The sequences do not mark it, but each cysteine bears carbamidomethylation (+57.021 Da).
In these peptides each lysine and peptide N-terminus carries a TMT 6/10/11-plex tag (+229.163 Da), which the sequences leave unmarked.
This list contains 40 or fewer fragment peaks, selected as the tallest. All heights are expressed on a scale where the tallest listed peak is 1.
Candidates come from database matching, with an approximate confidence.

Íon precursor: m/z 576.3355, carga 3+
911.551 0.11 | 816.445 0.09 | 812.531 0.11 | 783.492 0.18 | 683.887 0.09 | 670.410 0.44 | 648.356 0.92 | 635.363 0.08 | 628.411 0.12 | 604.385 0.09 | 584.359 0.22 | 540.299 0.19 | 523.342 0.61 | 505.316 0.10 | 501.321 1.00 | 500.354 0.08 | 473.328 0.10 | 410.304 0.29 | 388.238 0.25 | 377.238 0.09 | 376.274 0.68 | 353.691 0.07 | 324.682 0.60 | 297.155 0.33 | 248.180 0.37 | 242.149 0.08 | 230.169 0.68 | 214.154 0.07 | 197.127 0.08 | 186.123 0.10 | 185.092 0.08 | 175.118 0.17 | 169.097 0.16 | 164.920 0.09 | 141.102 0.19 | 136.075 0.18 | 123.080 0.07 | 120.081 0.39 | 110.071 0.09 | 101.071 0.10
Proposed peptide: SALM[+15.9949]PAQLFFK
How sure: confident
Modified residues: oxidation on M4
Elemental formula: C76[13C]8H133N15[15N]2O19S
Monoisotopic mass: 1725.9893 Da
Precursor mass error: -2.7 ppm
Matched intensity: 68%
Backbone bonds with an ion: 8 of 10
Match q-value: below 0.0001
Source protein: Phosphatidylinositol 3-kinase catalytic subunit type 3 (Pik3c3, Q6PF93)
Residues: 614-624
Precursor neutral mass: 1725.985 Da
Assigned peaks: Q immonium (101.071); F immonium (120.081); int. PA-CO (141.102); int. PA (169.097); int. QL-CO (214.154); cleaved tag (230.169); int. QL (242.149); int. PAQ (297.155); y1+ (376.274); b2+ (388.238); a3+ (473.328); b3+ (501.321); y2+ (523.342); b4-CH4SO+ (584.359); b4+ (648.356); y3+ (670.410); y4+ (783.492); b6+ (816.445); y5+ (911.551)

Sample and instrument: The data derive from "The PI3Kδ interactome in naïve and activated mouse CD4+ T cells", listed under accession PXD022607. The sample originates from Mus musculus. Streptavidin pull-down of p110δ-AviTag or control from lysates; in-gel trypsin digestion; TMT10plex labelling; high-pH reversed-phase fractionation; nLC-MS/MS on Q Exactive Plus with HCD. Digested with trypsin. Measured on Q Exactive Plus (HCD).